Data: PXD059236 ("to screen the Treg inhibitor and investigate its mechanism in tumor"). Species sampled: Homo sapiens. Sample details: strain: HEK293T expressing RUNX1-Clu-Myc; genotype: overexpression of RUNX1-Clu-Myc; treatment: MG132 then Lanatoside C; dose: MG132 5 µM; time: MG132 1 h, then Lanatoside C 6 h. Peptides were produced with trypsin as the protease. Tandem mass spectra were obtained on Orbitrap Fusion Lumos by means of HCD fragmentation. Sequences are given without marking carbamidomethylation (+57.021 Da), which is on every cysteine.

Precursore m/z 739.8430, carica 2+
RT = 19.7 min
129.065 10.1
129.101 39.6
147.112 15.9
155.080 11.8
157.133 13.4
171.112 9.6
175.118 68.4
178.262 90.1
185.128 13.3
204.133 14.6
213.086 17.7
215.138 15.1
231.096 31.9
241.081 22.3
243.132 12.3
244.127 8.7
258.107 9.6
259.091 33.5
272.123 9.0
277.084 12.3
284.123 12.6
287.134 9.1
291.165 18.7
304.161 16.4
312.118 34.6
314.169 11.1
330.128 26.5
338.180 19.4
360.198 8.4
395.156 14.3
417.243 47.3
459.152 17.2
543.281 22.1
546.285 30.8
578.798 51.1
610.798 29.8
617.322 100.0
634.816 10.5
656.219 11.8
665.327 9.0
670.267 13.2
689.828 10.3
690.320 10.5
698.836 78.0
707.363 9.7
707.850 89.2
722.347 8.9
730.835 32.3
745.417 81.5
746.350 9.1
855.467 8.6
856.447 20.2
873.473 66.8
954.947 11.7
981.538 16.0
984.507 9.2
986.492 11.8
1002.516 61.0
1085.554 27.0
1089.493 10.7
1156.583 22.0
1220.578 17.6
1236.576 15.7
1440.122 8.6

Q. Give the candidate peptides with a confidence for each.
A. EEAM[+15.9949]EQKAELER - confident, 99%

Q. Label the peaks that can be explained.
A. 175.118: y1+; 304.161: y2+; 417.243: y3+; 546.285: y4+; 617.322: y5+; 745.417: y6+; 873.473: y7+; 1002.516: y8+; 1220.578: y10+; 610.798: y10++; 259.091: b2+; 330.128: b3+; 287.134: y2-NH3+; 855.467: y7-H2O+; 856.447: y7-NH3+; 984.507: y8-H2O+; 1085.554: y9-CH4SO+; 1156.583: y10-CH4SO+; 578.798: y10-CH4SO++; 241.081: b2-H2O+; 312.118: b3-H2O+; 459.152: b4-H2O+; 670.267: b6-CH4SO+; 231.096: a2+; 730.835: precursor-H2O++; 215.138: int(EL-CO); 243.132: int(EL); 258.107: int(EQ); 277.084: int(M[+15.9949]E); 314.169: int(AEL)